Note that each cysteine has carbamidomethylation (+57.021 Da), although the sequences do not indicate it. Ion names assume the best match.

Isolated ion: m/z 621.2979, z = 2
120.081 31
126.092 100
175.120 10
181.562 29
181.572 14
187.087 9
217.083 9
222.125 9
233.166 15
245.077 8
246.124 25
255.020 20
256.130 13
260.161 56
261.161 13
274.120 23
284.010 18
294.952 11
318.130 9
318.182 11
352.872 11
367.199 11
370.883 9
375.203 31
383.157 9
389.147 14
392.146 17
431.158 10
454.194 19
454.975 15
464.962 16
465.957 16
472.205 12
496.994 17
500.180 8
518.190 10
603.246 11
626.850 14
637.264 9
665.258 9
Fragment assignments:
m/z 260.161: y2
m/z 274.120: b2
m/z 389.147: b3
m/z 518.190: b4
m/z 665.258: b5
m/z 500.180: b4-H2O
m/z 246.124: a2
m/z 637.264: a5
m/z 318.182: int(FIG)
m/z 375.203: int(GFK[Acetyl])
m/z 392.146: int(DEF)
m/z 431.158: int(WDE)
m/z 120.081: imm. F
m/z 126.092: imm. K(ac)-NH3
Candidates:
1) SWDEFIGFK[Acetyl]A: 99%
Formula: C60H80N12O17; Calculated monoisotopic mass: 1240.5764 Da; Matched intensity: 51%; Bond coverage: 5 of 9; Observed mass: 1240.581 Da

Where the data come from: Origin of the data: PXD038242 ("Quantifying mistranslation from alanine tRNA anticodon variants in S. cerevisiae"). Organism: Saccharomyces cerevisiae. The sample: material: cells; medium: medium lacking leucine and uracil. Digestion enzyme: trypsin. Tandem mass spectra were obtained on Orbitrap Eclipse by means of HCD fragmentation.